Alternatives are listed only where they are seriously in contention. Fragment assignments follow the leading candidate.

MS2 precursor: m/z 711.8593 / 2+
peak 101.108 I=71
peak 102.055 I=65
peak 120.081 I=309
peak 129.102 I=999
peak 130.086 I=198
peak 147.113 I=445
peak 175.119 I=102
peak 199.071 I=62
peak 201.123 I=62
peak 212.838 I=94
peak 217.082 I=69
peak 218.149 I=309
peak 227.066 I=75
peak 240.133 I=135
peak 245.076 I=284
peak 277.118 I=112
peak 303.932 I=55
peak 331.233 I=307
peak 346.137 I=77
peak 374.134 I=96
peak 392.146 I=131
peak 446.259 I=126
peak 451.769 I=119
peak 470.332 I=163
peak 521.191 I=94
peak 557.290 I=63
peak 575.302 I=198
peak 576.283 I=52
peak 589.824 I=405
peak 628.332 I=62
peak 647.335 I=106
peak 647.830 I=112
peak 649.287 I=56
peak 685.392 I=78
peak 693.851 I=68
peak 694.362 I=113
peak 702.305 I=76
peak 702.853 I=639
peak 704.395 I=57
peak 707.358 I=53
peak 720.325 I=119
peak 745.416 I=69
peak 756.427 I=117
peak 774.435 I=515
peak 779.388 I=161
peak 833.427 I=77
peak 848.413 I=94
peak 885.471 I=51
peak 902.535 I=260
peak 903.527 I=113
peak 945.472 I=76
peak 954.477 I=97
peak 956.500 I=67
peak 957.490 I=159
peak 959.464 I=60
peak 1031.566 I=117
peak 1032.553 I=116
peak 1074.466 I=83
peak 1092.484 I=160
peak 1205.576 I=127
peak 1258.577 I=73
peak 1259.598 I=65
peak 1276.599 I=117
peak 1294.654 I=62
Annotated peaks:
m/z 147.11: y1 +K
m/z 218.15: y2 +A
m/z 331.23: y3 +L
m/z 446.26: y4 +D
m/z 575.30: y5 +E
m/z 774.44: y7 +AK
m/z 902.54: y8 +K
m/z 451.77: y8^2
m/z 1031.57: y9 +E
m/z 589.82: y10^2 +F
m/z 647.34: y11^2 +D
m/z 245.08: b2 +ED
m/z 392.15: b3 +F
m/z 521.19: b4 +E
m/z 649.29: b5 +K
m/z 720.33: b6 +A
m/z 848.41: b7 +K
m/z 1092.48: b9 +ED
m/z 1205.58: b10 +L
m/z 1276.60: b11 +A
m/z 129.10: y1-18
m/z 130.09: y1-17
m/z 201.12: y2-17
m/z 557.29: y5-18
m/z 685.39: y6-18
m/z 756.43: y7-18
m/z 227.07: b2-18
m/z 374.13: b3-18
m/z 702.31: b6-18
m/z 1074.47: b9-18
m/z 1258.58: b11-18
m/z 1259.60: b11-17
m/z 102.06: a1
m/z 217.08: a2
m/z 702.85: p-18^2
m/z 277.12: internal FE
m/z 101.11: imm K
m/z 120.08: imm F
Candidates, best first: {"EDFEKAKEDLAK": 0.99}
Molecular formula: C62H99N15O23; Calculated mass: 1421.7038 Da; Share of listed intensity explained: 76%; Cleavages seen: 11 of 11; Observed mass: 1421.704 Da; Order taken from the database: none

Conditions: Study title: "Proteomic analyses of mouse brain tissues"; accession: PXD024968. Biological source: Mus musculus. Digested with trypsin. Fragmentation by HCD; spectra measured on Q Exactive HF.